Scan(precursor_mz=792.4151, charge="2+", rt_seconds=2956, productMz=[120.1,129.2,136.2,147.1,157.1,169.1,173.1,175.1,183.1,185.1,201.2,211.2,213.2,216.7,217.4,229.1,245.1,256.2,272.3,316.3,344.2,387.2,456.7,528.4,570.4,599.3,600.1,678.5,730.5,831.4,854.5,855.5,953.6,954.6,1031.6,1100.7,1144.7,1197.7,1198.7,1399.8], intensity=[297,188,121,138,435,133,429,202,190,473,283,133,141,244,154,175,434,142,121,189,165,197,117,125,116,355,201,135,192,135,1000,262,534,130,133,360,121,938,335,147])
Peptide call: IASDPFVGNLTFFR - firm, 99%
Mods: none | Share of listed intensity explained: 59% | Observed mass: 1582.816 Da
Annotated peaks: 175.1 [y1], 570.4 [y4], 854.5 [y7], 953.6 [y8], 1100.7 [y9], 1197.7 [y10], 599.3 [y10^2], 1399.8 [y12], 185.1 [b2], 272.3 [b3], 387.2 [b4], 730.5 [b7], 157.1 [a2], 120.1 [F immonium], 855.5 [y7 iso1], 954.6 [y8 iso1], 1198.7 [y10 iso1]

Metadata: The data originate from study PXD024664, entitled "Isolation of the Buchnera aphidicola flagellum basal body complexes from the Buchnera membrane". Organism of origin: Buchnera aphidicola str. APS (Acyrthosiphon pisum). Recorded for this sample: strain: APS (symbiont of Acyrthosiphon pisum); material: Buchnera cells isolated from pea aphids; host: Acyrthosiphon pisum line LSR1, 4th instar. enzyme=trypsin. The experiment used Orbitrap Fusion as its mass spectrometer. The fragment scans are low resolution (about ±0.5 m/z).